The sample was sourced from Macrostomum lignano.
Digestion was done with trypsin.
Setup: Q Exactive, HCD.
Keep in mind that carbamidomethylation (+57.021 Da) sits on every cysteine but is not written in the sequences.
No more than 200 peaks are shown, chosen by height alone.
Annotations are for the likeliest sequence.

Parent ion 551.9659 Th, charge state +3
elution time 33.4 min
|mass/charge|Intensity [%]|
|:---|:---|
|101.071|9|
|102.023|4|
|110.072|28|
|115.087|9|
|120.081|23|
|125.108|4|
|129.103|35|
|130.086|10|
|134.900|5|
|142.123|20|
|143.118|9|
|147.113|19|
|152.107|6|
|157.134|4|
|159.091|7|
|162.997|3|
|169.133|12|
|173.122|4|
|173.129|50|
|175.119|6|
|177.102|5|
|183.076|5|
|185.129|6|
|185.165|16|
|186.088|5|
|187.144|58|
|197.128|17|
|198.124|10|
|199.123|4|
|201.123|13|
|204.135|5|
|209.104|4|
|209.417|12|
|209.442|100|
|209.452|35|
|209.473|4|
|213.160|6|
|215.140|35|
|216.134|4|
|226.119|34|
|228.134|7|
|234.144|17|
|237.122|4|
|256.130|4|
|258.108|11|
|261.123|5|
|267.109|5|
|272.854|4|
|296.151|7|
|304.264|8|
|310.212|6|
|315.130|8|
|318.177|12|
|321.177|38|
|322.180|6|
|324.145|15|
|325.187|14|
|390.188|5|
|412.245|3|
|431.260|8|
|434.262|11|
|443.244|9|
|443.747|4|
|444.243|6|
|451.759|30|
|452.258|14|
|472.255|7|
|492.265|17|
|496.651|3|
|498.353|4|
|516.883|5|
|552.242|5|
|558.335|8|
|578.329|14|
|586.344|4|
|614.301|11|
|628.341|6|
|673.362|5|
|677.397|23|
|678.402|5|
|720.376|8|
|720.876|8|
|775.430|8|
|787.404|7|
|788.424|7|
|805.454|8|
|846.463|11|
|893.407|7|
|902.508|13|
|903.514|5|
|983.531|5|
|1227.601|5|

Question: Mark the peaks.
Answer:
a2 187.14
y3 321.18
y1-H2O 129.10
b2 215.14
immonium H 110.07
y1 147.11
y9(2+) 492.27
y2 234.14
b2-H2O 197.13
y8 846.46
y11(2+) 614.30
y4 434.26
y1-NH3 130.09
y13(2+)+i 720.88
y7 775.43
y13(2+) 720.38
b3-H2O 310.21
y3+i 322.18
y9 983.53
y11 1227.60
y2-H2O 216.13

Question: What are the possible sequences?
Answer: ITLVDEHANNLISSK
Est. probability: 0.99
Also possible: none found
Probably co-isolated: TVPQVFINGK, charge 2, m/z 551.82; its peaks: b2 201.12, y2 204.14, y3 318.18, y4 431.26, y5 578.33, y6 677.40, y7 805.45, y8 902.51